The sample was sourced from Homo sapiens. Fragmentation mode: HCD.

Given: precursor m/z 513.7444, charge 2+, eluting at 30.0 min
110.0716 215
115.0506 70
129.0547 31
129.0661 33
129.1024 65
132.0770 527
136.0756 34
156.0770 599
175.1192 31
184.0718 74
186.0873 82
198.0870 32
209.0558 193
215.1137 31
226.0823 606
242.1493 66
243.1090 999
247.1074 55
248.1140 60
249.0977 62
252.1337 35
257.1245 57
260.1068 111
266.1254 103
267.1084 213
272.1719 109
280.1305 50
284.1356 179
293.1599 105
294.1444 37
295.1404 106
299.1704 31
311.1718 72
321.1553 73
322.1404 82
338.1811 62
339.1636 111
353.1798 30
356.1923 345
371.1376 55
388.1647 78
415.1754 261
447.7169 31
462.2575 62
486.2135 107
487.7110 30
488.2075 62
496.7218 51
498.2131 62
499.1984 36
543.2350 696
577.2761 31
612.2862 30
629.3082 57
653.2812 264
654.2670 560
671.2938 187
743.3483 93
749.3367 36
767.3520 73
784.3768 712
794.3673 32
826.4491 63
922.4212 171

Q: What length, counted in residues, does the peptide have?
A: It has 9 residues.

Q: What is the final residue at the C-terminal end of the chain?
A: Histidine, written H.

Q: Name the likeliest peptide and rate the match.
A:
1. NQLQGAMQH - 99%

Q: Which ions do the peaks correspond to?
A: imm. H 110.0716, int. GA 129.0661, y1 156.0770, int. QG 186.0873, a2 215.1137, b2-NH3 226.0823, int. QL 242.1493, b2 243.1090, int. QGA 257.1245, int. MQ 260.1068, y2-H2O 266.1254, y2-NH3 267.1084, y2 284.1356, int. LQG 299.1704, b3-H2O 338.1811, b3-NH3 339.1636, b3 356.1923, int. QGAM 388.1647, y3 415.1754, y4 486.2135, y5 543.2350, y6-NH3 654.2670, y6 671.2938, b7 743.3483, y7-NH3 767.3520, y7 784.3768

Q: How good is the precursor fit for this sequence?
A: Against the calculated m/z of 513.7429, the error is +2.9 ppm.